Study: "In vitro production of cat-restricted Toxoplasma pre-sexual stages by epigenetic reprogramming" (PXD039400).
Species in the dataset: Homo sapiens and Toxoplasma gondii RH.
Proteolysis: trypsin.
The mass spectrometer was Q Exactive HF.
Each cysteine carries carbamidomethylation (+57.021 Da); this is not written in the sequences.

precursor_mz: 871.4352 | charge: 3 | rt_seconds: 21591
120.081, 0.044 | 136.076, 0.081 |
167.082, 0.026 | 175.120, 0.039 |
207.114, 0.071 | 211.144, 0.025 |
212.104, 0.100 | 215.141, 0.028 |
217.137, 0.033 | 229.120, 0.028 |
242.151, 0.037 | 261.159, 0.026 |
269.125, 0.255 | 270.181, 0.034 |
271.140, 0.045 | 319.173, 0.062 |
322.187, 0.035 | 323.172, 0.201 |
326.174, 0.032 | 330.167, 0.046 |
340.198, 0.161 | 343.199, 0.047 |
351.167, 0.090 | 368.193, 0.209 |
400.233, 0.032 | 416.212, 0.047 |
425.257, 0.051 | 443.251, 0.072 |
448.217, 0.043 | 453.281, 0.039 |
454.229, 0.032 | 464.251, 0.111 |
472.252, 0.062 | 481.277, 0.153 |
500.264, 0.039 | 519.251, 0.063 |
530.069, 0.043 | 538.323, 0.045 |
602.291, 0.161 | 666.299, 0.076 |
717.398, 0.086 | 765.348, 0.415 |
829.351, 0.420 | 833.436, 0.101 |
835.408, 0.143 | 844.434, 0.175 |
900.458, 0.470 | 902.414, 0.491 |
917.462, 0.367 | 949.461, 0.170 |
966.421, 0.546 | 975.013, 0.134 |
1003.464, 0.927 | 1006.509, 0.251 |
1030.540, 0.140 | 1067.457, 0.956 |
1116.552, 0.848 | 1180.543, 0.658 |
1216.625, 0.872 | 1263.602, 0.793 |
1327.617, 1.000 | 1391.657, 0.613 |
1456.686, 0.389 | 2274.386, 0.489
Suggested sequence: YAPNGVLVETLQFLTHYM(ox)AEGSR 0.99
Modifications: oxidation on M18
Precursor mass error: +3.7 ppm
Cleavages seen: 13 of 22
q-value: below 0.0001
Source protein: DnaJ domain-containing protein (BN1205_073760, B9PKL4)
Residues: 248-270
Species: Toxoplasma gondii
Assignments:
175.12: y1
319.17: y3
448.22: y4
519.25: y5
666.30: y6
829.35: y7
966.42: y8
1067.46: y9
1180.54: y10
1327.62: y11
835.41: y14^2
949.46: y16^2
602.29: b6
902.41: y8-64
1003.46: y9-64
1116.55: y10-64
917.46: y16-64^2
207.11: a2
269.13: PNG internal
270.18: GVL internal
271.14: NGV internal
330.17: VET internal
343.20: TLQ internal
368.19: PNGV internal
443.25: LVET internal
481.28: PNGVL internal
120.08: imm. F
136.08: imm. Y